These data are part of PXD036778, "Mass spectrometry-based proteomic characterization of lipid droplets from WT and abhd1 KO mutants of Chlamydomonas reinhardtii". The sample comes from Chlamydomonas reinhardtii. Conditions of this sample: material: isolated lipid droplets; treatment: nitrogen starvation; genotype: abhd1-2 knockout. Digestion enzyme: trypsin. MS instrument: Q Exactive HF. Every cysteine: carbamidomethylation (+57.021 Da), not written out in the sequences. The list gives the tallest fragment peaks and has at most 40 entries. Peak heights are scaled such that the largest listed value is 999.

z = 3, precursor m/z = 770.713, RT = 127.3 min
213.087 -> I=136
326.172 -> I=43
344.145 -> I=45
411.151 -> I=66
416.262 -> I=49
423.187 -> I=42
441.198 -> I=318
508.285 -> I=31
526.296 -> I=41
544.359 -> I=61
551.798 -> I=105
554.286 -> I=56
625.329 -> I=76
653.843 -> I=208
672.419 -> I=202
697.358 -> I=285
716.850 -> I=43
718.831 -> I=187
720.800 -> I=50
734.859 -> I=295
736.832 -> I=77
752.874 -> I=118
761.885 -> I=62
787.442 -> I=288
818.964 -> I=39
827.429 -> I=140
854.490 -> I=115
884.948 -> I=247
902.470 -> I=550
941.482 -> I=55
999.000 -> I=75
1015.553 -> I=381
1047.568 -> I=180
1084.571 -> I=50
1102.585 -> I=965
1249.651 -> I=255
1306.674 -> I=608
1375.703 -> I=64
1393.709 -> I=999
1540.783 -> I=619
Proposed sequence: ESPDLDIFSGFSLDDQKQIR, 0.99
Modifications: none; Elemental formula: C101H156N26O36; Monoisotopic mass: 2309.1176 Da; Bond coverage: 15 of 19; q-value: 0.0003; Source protein: Phosphodiesterase (CHLRE_13g603000v5, A0A2K3D180); Neutral mass: 2309.117 Da
Assignments: 1393.709 is y12+ | 1102.585 is y9+ | 1540.783 is y13+ | 1306.674 is y11+ | 902.470 is y7+ | 1015.553 is y8+ | 441.198 is internal PDLD | 787.442 is y6+ | 697.358 is y12++ | 1249.651 is y10+ | 884.948 is y15++ | 653.843 is y11++ | 672.419 is y5+ | 827.429 is y14++ | 213.087 is internal PD | 551.798 is y9++ | 625.329 is y10++ | 999.000 is y17++ | 411.151 is b4-H2O+ | 1375.703 is y12-H2O+ | 761.885 is y13-H2O++ | 544.359 is y4+ | 554.286 is internal PDLDI | 941.482 is y16++ | 1084.571 is y9-H2O+ | 416.262 is y3+ | 344.145 is internal DLD | 326.172 is internal PDL | 508.285 is y8++